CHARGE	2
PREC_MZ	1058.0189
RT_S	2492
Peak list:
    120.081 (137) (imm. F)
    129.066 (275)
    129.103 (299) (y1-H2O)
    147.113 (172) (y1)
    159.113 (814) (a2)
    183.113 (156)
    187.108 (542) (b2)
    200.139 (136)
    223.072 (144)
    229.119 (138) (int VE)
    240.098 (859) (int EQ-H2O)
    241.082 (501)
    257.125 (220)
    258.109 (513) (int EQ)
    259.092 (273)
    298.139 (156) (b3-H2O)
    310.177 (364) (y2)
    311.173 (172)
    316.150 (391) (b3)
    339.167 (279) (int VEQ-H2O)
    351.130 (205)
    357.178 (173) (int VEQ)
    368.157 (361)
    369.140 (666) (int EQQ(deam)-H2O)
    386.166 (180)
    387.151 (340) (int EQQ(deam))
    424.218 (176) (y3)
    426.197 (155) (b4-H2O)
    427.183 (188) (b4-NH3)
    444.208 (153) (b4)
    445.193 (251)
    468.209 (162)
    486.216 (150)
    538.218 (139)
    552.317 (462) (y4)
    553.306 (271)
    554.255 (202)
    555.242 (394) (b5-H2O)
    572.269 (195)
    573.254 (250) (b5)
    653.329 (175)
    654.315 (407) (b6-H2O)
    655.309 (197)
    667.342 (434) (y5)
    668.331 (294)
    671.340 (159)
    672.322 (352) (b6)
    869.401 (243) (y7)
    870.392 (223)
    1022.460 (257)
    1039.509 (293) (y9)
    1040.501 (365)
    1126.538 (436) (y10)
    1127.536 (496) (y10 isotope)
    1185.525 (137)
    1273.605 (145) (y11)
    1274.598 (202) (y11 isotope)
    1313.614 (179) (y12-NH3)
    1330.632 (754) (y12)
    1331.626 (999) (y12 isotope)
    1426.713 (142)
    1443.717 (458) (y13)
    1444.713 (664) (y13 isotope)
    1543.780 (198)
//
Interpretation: SVEQQ(deam)VIGFSGLSDDKNYK (uncertain) / SVEQ(deam)QVIGFSGLSDDKNYK (outside chance) / SVEQQVIGFSGLSDDKNYK with an M+1 precursor (outside chance)
Protein: BAG family molecular chaperone regulator 5 (BAG5, Q9UL15)
Species: Homo sapiens
Measured neutral mass: 2114.023 Da

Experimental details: Sample species: Homo sapiens. The protease used was trypsin. These are HCD spectra.